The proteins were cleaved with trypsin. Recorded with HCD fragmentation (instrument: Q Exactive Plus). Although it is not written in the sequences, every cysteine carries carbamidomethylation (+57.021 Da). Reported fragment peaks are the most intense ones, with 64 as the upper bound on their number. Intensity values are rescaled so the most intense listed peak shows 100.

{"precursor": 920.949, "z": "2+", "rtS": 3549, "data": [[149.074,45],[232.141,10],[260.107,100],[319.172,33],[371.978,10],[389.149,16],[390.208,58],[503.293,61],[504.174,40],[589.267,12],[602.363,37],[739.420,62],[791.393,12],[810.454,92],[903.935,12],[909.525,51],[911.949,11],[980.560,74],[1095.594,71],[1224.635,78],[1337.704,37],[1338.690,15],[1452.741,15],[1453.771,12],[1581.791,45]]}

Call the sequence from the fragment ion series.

The precursor at m/z 920.949 with charge 2+ has a neutral mass of 1839.883 Da.

The y series goes from the C-terminus, and its starting value is water plus a proton (19.018):
y2 232.141: +213.123 = a gap that may be G + R, or N + V (this step gives no order)
y3 319.172: +87.031 = S
y4 390.208: +71.036 = A
y5 503.293: +113.085 = L/I
y6 602.363: +99.070 = V
y7 739.420: +137.057 = H
y8 810.454: +71.034 = A
y9 909.525: +99.071 = V
y10 980.560: +71.035 = A
y11 1095.594: +115.034 = D
y12 1224.635: +129.041 = E
y13 1337.704: +113.069 = L/I
y14 1452.741: +115.037 = D
y15 1581.791: +129.050 = E
Step from the final y ion to the whole peptide (MH+): 259.10 = a gap that may be C(+57.02) + V, or M + Q (this step gives no order)

Here is the b series, read from the N-terminus and starting from a proton (1.007):
b2 260.107: +259.100 = a gap that may be C(+57.02) + V, or M + Q (this step gives no order)
b3 389.149: +129.042 = E
b4 504.174: +115.025 = D

Together the steps give (259.100 Da)EDLEDAVAHVLAS(213.123 Da), with each open stretch written as its mass. Read L as L or I.

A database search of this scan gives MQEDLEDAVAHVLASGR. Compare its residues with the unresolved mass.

MQ weighs 259.099, for the gap of 259.100.
GR weighs 213.123, for the gap of 213.123.
Total: 1839.879 Da calculated, 1839.883 Da from the precursor.

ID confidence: confident
Peaks accounted for: {"y2": 232.141, "b2": 260.107, "y3": 319.172, "b3": 389.149, "y4": 390.208, "y5": 503.293, "b4": 504.174, "y6": 602.363, "y7": 739.420, "y15 2+": 791.393, "y8": 810.454, "y9": 909.525, "p-H2O 2+": 911.949, "y10": 980.560, "y11": 1095.594, "y12": 1224.635, "y13": 1337.704, "y14": 1452.741, "y15": 1581.791}